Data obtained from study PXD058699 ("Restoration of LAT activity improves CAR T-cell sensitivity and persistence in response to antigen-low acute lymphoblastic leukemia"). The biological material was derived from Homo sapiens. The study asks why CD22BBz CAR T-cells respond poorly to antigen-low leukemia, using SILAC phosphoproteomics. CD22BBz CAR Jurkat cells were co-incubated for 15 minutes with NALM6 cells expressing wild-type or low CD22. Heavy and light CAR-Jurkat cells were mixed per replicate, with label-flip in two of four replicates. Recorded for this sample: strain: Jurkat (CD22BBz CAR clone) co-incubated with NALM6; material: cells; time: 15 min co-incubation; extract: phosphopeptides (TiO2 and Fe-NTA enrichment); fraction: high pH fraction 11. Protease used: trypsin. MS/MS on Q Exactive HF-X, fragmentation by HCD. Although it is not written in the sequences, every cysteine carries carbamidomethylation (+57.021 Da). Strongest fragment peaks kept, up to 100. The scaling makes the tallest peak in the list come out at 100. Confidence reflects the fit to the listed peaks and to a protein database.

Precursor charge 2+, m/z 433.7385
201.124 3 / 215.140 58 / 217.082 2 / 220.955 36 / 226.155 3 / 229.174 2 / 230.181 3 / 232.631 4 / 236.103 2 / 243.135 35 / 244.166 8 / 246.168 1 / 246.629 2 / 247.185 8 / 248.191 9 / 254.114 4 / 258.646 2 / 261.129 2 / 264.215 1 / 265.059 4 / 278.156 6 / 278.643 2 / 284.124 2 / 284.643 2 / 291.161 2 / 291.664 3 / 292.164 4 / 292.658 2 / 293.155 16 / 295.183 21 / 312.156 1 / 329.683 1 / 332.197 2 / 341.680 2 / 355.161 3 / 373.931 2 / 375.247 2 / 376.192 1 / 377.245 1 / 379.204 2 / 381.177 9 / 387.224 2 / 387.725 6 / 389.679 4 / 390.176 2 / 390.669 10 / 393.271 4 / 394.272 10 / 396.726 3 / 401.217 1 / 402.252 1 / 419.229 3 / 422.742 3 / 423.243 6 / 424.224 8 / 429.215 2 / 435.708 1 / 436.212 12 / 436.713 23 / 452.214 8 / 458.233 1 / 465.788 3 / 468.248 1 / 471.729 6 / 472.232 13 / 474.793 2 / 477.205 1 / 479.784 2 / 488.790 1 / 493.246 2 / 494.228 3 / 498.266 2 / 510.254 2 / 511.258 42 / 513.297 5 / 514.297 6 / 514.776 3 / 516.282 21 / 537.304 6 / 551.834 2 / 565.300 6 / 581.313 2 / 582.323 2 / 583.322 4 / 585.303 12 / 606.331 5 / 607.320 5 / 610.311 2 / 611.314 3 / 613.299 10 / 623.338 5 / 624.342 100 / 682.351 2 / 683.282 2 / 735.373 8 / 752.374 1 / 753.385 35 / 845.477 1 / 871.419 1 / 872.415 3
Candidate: LELSENR[Label:13C(6)] [confident, 99%]
PTMs: a heavy SILAC label on R7; Matched intensity: 46%; Bonds covered: 5 of 6; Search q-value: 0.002; Protein: Acidic leucine-rich nuclear phosphoprotein 32 family member B (ANP32B, Q92688)
What each peak is: LS internal = 201.124; a2 = 215.140; SE internal = 217.082; b2 = 243.135; y2-NH3 = 278.156; y2 = 295.183; y3 = 424.224; y4-H2O = 493.246; y4-NH3 = 494.228; y4 = 511.258; y5-H2O = 606.331; y5-NH3 = 607.320; y5 = 624.342; y6-H2O = 735.373; y6 = 753.385